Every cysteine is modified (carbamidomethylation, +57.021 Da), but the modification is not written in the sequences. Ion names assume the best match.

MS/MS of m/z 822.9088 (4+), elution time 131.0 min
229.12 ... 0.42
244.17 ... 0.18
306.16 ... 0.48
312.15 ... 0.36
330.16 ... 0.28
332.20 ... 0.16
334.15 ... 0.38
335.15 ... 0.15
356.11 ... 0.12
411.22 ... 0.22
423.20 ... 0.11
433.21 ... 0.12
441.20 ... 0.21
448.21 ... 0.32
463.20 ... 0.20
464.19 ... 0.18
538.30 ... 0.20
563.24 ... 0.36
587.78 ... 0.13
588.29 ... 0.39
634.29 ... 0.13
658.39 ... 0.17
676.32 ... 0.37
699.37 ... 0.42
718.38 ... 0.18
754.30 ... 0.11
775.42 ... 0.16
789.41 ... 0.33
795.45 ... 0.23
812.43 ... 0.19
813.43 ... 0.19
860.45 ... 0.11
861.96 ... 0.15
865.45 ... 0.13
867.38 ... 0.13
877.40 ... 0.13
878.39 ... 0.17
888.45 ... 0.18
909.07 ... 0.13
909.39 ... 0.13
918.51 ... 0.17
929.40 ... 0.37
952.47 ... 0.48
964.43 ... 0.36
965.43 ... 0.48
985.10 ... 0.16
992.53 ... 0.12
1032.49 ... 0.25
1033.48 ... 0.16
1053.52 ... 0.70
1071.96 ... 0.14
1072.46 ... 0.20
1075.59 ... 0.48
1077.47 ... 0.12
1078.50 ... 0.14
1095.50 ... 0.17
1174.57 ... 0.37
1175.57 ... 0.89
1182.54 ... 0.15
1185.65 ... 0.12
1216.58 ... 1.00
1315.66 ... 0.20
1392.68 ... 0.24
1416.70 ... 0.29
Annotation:
| m/z | ion |
|---|---|
| 244.17 | y_2 +PK |
| 699.37 | y_7 |
| 1185.65 | y_11 |
| 718.38 | y_13(2+) +HI |
| 812.43 | y_15(2+) +TS |
| 861.96 | y_16(2+) +V |
| 918.51 | y_17(2+) +L |
| 813.43 | y_22(3+) |
| 332.20 | b_3 +AFL |
| 1077.47 | b_9 |
Peptide matches: {"AFLM(ox)EQDPENDFLVTSHIHLHVPEGATPK": "90%"}
Elemental formula: C147H222N38O46S | Calculated monoisotopic mass: 3287.5921 Da | Matched intensity: 11% | Bonds covered: 10 of 28 | Protein match: Lon protease homolog, mitochondrial (Lonp1, Q8CGK3) | Protein's organism: Mus musculus | Neutral mass: 3287.606 Da
Probable second peptide in the scan: GFEVVYM(ox)TEPIDEYCVQQLK, charge 3, m/z 822.05; its peaks: b_4 433.21, y_6 775.42, b_9 1072.46, y_9 1182.54, y_11 1392.68

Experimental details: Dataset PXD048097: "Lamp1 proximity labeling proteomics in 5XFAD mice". The biological source of the sample is Mus musculus. Digestion of the proteins employed trypsin. Fragmentation by HCD; spectra measured on Q Exactive.